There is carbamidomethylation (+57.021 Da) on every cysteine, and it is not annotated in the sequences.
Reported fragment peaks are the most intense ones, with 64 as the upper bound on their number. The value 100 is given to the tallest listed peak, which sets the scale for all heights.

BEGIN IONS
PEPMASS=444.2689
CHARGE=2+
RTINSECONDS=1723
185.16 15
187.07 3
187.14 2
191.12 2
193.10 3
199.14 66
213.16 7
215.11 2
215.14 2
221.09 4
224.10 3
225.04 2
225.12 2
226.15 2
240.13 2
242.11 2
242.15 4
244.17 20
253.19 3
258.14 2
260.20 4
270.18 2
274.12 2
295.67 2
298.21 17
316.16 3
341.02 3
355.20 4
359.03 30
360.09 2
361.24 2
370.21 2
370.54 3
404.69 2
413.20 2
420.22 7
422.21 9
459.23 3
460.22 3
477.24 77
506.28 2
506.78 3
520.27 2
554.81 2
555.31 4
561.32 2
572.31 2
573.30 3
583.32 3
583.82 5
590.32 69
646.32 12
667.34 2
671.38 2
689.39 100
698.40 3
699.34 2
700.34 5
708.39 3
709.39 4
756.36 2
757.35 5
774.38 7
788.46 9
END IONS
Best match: VVVLGSTGR - 99%
Elemental formula: C38H70N12O12
Error: -0.4 ppm
Share of listed intensity explained: 68%
Bond coverage: 5 of 8
From protein: Glutamate synthase [NADH] (CTHT_0008270, G0S005)
Residues: 1462-1470
Order not shown by the fragments: S6-R9
Interpreted peaks:
mz,ion
420.22,y4
477.24,y5
590.32,y6
295.67,y6^2
689.39,y7
788.46,y8
199.14,b2
298.21,b3
215.11,y2-NH3
316.16,y3-NH3
459.23,y5-H2O
460.22,y5-NH3
572.31,y6-H2O
573.30,y6-NH3
671.38,y7-H2O
185.16,int(VL-CO)
213.16,int(VL)
240.13,int(LGS-H2O)
258.14,int(LGS)
270.18,int(VLG)

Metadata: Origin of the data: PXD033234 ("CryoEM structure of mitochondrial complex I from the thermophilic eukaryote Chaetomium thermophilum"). The sample was sourced from Thermochaetoides thermophila. Sample details: material: purified mitochondrial complex I. Digestion was done with trypsin. The fragmentation method was HCD, and the measurements were made on Orbitrap Fusion Lumos.